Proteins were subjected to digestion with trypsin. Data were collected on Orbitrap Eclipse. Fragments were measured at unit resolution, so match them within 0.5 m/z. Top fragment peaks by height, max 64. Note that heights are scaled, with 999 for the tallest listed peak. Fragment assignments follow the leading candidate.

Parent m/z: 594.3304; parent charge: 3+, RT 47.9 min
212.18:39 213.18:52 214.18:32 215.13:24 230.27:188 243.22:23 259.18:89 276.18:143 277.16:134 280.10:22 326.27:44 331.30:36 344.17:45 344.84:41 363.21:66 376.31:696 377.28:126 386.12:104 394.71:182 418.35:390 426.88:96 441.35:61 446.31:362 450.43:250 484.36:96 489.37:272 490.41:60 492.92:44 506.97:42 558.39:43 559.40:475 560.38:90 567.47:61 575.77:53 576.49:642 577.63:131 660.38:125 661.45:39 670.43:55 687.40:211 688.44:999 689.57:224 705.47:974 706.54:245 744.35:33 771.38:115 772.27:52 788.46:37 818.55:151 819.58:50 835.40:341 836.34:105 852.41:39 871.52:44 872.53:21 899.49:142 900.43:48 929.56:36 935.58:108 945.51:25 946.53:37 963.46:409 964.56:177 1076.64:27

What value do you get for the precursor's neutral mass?
By the relation M = (m/z − 1.00728) × 3, M is 1779.969 Da.

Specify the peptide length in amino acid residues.
Length: 11 residues.

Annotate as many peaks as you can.
y1+ +K(+229.16) = 376.31 | y2+ +L = 489.37 | y3+ +S = 576.49 | y4+ +E = 705.47 | y5+ +I = 818.55 | b1+ +(+229.16)-T = 331.30 | b2+ +D = 446.31 | b3+ +L = 559.40 | b4+ +E = 688.44 | b5+ +M(+15.99) = 835.40 | b6+ +Q = 963.46 | y3-H2O+ = 558.39 | y4-H2O+ = 687.40 | y6-NH3+ = 929.56 | b4-H2O+ = 670.43 | b6-H2O+ = 945.51 | a4+ = 660.38 | b5++ or a2+ = 418.35 | y1+ isotope = 377.28 | y2+ isotope = 490.41 | b3+ isotope = 560.38 | y3+ isotope = 577.63 | b4+ isotope = 689.57 | y4+ isotope = 706.54 | y5+ isotope = 819.58 | b5+ isotope = 836.34 | b6+ isotope = 964.56

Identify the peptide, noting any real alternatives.
(+229.16)-TDLEM(+15.99)QIESLK(+229.16) (confidence 99%)

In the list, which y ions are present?
y1, y2, y3, y4 and y5.